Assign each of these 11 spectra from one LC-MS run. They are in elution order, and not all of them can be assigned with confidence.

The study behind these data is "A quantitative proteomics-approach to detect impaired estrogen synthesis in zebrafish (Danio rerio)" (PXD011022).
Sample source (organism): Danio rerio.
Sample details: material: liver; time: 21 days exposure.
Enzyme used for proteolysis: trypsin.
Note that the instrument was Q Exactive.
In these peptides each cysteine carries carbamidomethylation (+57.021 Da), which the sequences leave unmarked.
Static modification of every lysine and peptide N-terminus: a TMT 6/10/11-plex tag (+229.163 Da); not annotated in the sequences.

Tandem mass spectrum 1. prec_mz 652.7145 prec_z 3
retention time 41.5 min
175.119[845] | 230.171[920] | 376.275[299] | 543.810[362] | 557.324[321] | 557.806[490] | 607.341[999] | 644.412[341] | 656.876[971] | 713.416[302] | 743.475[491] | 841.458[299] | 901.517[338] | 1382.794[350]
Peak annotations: 175.119 = y(1); 644.412 = y(6); 743.475 = y(7); 1382.794 = y(13); 557.806 = b(8)++; 607.341 = b(9)++; 656.876 = b(10)++; 713.416 = b(11)++; 557.324 = b(3)-NH3; 230.171 = tag ion
Candidate peptides:
#1 STRPSLNEVVIVSAVR | 0.90
Backbone bonds with an ion: 6 of 15

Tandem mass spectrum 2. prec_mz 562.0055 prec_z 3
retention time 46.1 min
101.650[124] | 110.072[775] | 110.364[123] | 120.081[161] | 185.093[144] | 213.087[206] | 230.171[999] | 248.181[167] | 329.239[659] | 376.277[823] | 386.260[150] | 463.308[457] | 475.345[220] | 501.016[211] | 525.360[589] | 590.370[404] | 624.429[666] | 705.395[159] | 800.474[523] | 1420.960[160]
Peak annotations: 376.277 = y(1); 475.345 = y(2); 590.370 = y(3); 705.395 = y(4); 329.239 = b(1); 525.360 = b(3); 624.429 = b(4); 185.093 = int. SP; 213.087 = int. PD; 230.171 = tag ion
Candidate peptides:
#1 VPVVLGSPDDVK picked at isotope +1 | 0.99
Backbone bonds with an ion: 7 of 11

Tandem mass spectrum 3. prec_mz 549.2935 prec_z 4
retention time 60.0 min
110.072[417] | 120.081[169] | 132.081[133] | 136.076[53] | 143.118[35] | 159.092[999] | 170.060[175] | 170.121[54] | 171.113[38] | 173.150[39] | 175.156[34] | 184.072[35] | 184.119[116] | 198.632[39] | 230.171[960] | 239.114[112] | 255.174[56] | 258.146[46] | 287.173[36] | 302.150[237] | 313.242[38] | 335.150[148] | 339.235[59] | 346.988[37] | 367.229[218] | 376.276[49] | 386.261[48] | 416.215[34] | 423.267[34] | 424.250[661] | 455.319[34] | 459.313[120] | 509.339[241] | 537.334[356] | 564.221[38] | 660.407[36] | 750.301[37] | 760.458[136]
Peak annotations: 302.150 = y(2); 760.458 = y(4); 367.229 = b(1); 184.119 = b(1)++; 424.250 = b(2); 537.334 = b(3); 339.235 = a(1); 509.339 = a(3); 143.118 = int. GL-CO; 171.113 = int. GL; 239.114 = int. HT; 258.146 = int. SGL; 455.319 = int. KP; 459.313 = int. TK; 110.072 = immonium H; 159.092 = immonium W; 230.171 = tag ion
Candidate peptides:
#1 HGLWGSGLEMHTKPW | 0.50

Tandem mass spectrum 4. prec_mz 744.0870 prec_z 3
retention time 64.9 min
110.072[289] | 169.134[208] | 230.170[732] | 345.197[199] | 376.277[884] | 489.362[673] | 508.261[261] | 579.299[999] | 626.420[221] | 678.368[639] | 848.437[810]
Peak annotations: 376.277 = y(1); 489.362 = y(2); 626.420 = y(3); 345.197 = b(1); 508.261 = b(2); 579.299 = b(3); 678.368 = b(4); 848.437 = b(6)-H2O; 110.072 = immonium H; 230.170 = tag ion
Candidate peptides:
#1 DYAVSTIPVEEGLHLK picked at isotope +1 | 0.90
Backbone bonds with an ion: 7 of 15

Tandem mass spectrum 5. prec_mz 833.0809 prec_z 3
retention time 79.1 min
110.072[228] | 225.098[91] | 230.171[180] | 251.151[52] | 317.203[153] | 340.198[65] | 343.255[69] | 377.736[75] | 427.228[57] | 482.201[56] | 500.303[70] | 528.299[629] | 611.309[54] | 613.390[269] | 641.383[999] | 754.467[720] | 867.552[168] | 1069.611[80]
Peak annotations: 340.198 = y(3); 427.228 = y(4); 317.203 = b(1); 528.299 = b(3); 641.383 = b(4); 754.467 = b(5); 867.552 = b(6); 1069.611 = b(8); 500.303 = a(3); 613.390 = a(4); 225.098 = int. SH; 251.151 = int. HI; 482.201 = int. EQSH; 110.072 = immonium H; 230.171 = tag ion
Candidate peptides:
#1 SPNIILSDANMEEAVEQSHIA | 0.90
Backbone bonds with an ion: 8 of 20

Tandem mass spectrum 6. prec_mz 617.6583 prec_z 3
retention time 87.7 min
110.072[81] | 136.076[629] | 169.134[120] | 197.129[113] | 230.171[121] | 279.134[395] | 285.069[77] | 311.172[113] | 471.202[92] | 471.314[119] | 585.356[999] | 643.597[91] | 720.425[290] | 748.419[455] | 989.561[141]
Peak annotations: 279.134 = y(2); 471.314 = b(3); 585.356 = b(4); 748.419 = b(5); 989.561 = b(7); 720.425 = a(5); 169.134 = int. PV-CO; 197.129 = int. PV; 311.172 = int. PVN; 471.202 = int. PVNC; 136.076 = immonium Y; 230.171 = tag ion
Candidate peptides:
#1 LGANYLQLPVNCPY | 0.90
Backbone bonds with an ion: 5 of 13

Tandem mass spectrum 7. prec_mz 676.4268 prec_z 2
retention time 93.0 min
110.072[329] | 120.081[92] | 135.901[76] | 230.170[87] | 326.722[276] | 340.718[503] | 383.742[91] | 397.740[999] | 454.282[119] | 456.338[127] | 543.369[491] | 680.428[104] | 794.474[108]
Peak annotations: 456.338 = b(2); 543.369 = b(3); 680.428 = b(4); 794.474 = b(5); 397.740 = b(5)++; 454.282 = b(6)++; 110.072 = immonium H; 230.170 = tag ion
Candidate peptides:
#1 ILSHNILVTL | 0.99
Backbone bonds with an ion: 5 of 9

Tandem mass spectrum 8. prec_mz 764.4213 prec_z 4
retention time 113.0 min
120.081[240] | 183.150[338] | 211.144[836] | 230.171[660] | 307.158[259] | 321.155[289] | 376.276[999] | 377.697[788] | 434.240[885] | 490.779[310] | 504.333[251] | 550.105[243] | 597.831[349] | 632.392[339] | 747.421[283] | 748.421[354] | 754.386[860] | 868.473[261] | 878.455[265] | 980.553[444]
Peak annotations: 376.276 = y(1); 504.333 = y(2); 632.392 = y(3); 747.421 = y(4); 878.455 = y(5); 321.155 = b(3)++; 754.386 = b(4); 377.697 = b(4)++; 434.240 = b(5)++; 980.553 = b(6); 490.779 = b(6)++; 597.831 = b(8)++; 748.421 = y(12)-H2O++; 183.150 = int. PL-CO; 211.144 = int. PL; 230.171 = tag ion
Candidate peptides:
#1 HNCLLLVDSVASLGAAPLLMDQQK picked at isotope +3 | 0.90
Backbone bonds with an ion: 10 of 23

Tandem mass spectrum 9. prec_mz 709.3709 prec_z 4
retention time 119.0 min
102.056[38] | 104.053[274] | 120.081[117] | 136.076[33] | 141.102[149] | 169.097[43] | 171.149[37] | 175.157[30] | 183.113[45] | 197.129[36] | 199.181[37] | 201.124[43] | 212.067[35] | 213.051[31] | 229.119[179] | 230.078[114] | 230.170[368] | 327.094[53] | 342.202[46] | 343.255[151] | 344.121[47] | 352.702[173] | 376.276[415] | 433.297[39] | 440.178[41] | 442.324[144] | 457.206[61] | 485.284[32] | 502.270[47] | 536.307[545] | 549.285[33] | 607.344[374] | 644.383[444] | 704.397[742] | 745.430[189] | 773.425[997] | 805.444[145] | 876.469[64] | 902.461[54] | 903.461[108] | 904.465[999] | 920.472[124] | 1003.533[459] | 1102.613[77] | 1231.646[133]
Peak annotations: 376.276 = y(1); 536.307 = y(2); 607.344 = y(3); 704.397 = y(4); 352.702 = y(4)++; 805.444 = y(5); 920.472 = y(6); 343.255 = b(1); 442.324 = b(2); 644.383 = b(4); 773.425 = b(5); 904.465 = b(6); 1003.533 = b(7); 1102.613 = b(8); 1231.646 = b(9); 902.461 = y(6)-H2O; 745.430 = a(5); 876.469 = a(6); 141.102 = int. PA-CO; 169.097 = int. PA; 201.124 = int. VE-CO; 229.119 = int. VE; 230.078 = int. DN; 342.202 = int. VEL; 344.121 = int. DNN; 457.206 = int. IDNN; 102.056 = immonium E; 104.053 = immonium M; 230.170 = tag ion; 903.461 = y(6)-H2O M+1
Candidate peptides:
#1 LVSDEMVVELIDNNLDTPACK picked at isotope +1 | 0.98
Backbone bonds with an ion: 14 of 20

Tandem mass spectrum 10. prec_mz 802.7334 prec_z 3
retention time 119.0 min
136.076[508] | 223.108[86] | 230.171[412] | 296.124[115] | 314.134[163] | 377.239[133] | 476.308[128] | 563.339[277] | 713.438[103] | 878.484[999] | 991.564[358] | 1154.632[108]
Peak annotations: 377.239 = b(1); 476.308 = b(2); 563.339 = b(3); 878.484 = b(6); 991.564 = b(7); 1154.632 = b(8); 296.124 = int. PTD-H2O; 314.134 = int. PTD; 136.076 = immonium Y; 230.171 = tag ion
Candidate peptides:
#1 FVSISDLYSPTDVGSDSQIF | 0.90
Backbone bonds with an ion: 6 of 19

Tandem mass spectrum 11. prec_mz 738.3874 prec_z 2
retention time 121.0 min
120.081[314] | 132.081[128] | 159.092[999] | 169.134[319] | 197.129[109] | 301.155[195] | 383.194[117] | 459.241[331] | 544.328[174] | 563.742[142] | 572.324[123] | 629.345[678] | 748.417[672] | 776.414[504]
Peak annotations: 459.241 = b(2); 572.324 = b(3); 629.345 = b(4); 776.414 = b(5); 544.328 = a(3); 748.417 = a(5); 169.134 = int. PV-CO; 197.129 = int. PV; 383.194 = int. PVAD; 120.081 = immonium F; 159.092 = immonium W
Candidate peptides:
#1 DNLGFPVADWL | 0.80